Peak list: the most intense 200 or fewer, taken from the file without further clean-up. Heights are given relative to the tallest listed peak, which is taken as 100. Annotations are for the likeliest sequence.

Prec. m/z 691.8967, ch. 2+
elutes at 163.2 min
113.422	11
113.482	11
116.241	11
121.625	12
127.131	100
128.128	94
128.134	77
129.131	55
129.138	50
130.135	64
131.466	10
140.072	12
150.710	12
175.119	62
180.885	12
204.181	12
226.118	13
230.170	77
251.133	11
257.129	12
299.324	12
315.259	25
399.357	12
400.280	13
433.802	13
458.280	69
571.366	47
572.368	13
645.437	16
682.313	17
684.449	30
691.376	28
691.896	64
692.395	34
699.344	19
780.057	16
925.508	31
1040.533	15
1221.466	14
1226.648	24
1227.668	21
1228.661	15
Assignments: 127.131 is tag reporter, 128.128 is tag reporter, 128.134 is tag reporter, 129.131 is tag reporter, 129.138 is tag reporter, 130.135 is tag reporter, 175.119 is y1, 226.118 is internal PQ, 230.170 is cleaved tag, 315.259 is a1, 458.280 is b2, 571.366 is b3, 572.368 is b3 M+1, 682.313 is y6-NH3, 684.449 is b4, 691.896 is p^2+, 692.395 is p^2+ M+1, 699.344 is y6, 925.508 is y8, 1040.533 is y9
Rank 1: (tmt)-IDIIPSPQDR
Match probability: 50%
Runners-up: (tmt)-LDIIPSPQDR 50%
Neutral mass: 1381.779 Da

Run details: Sample source (organism): Oryctolagus cuniculus. Conditions of this sample: strain: New Zealand White; material: left ventricular myocardium; tmt channels: daunorubicin-treated and saline control, 3 animals each. Proteolysis was carried out with trypsin. Acquired on Q Exactive with HCD.